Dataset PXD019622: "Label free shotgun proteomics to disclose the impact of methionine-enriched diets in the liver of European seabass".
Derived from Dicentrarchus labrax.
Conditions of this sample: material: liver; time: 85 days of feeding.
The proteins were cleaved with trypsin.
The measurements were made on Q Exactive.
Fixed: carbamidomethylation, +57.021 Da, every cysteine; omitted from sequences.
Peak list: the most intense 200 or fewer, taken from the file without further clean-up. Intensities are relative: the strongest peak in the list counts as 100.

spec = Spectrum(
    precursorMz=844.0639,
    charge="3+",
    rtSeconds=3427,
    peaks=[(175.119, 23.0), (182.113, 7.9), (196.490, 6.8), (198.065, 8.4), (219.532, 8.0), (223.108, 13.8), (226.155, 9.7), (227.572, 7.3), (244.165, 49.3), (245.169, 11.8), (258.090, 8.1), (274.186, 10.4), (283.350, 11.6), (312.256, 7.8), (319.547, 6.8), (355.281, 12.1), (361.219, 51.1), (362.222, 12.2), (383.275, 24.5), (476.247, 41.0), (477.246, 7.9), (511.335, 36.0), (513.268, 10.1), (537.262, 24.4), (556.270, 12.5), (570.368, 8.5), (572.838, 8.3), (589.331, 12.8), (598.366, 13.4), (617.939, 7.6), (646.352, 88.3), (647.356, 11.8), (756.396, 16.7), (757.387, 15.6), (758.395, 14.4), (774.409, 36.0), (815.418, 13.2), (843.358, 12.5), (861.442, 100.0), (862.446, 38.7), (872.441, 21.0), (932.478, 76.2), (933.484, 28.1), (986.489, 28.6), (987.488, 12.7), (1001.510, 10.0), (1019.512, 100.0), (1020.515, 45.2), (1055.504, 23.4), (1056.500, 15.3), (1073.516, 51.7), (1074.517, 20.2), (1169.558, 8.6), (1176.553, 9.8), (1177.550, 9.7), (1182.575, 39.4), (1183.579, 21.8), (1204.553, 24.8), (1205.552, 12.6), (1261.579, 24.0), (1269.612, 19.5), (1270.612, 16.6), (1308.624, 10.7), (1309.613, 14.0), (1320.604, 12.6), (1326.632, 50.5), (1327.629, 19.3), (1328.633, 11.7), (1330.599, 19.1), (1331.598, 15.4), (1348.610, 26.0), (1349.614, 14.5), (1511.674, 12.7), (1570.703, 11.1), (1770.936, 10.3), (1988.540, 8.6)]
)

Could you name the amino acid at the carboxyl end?
R (arginine).

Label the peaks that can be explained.
1019.512 is y10 | 861.442 is y8 | 646.352 is y6 | 932.478 is y9 | 1073.516 is b10 | 361.219 is y3 | 1326.632 is y13 | 1020.515 is y10 M+1 | 476.247 is y4 | 1182.575 is y11 | 862.446 is y8 M+1 | 774.409 is y7 | 511.335 is b4 | 986.489 is b9 | 933.484 is y9 M+1 | 1348.610 is b13 | 1204.553 is b11 | 383.275 is b3 | 537.262 is b10^2+ | 1261.579 is b12 | 1055.504 is b10-H2O | 175.119 is y1 | 1183.579 is y11 M+1 | 872.441 is b8 | 1074.517 is b10 M+1 | 1269.612 is y12 | 1327.629 is y13 M+1 | 1330.599 is b13-H2O | 756.396 is y7-H2O | 1270.612 is y12 M+1 | 757.387 is y7-NH3 | 1331.598 is b13-H2O M+1 | 1056.500 is b10-H2O M+1 | 1349.614 is b13 M+1 | 758.395 is y7-NH3 M+1 | 1309.613 is y13-NH3 | 598.366 is b5 | 815.418 is b7 | 589.331 is y5 | 987.488 is b9 M+1 | 1511.674 is b14 | 1205.552 is b11 M+1 | 362.222 is y3 M+1 | 355.281 is a3 | 647.356 is y6 M+1 | 1328.633 is y13 M+2 | 1308.624 is y13-H2O | 274.186 is y2 | 1001.510 is y10-H2O | 1176.553 is a11 | 1177.550 is a11 M+1 | 570.368 is a5 | 477.246 is y4 M+1

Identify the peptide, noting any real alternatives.
RILQSCGGNSMGSYSASQGIDSVR
Certainty: very strong, 99%

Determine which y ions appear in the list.
y1, y2, y3, y4, y5, y6, y7, y8, y9, y10, y11, y12 and y13.

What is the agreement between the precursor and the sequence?
Theory gives m/z 844.0639; the error is then -0.1 ppm.

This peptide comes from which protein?
alanine transaminase (gpt, A0A8C4HGV0), residues 188 to 211 (other genes whose proteins hold it: 1).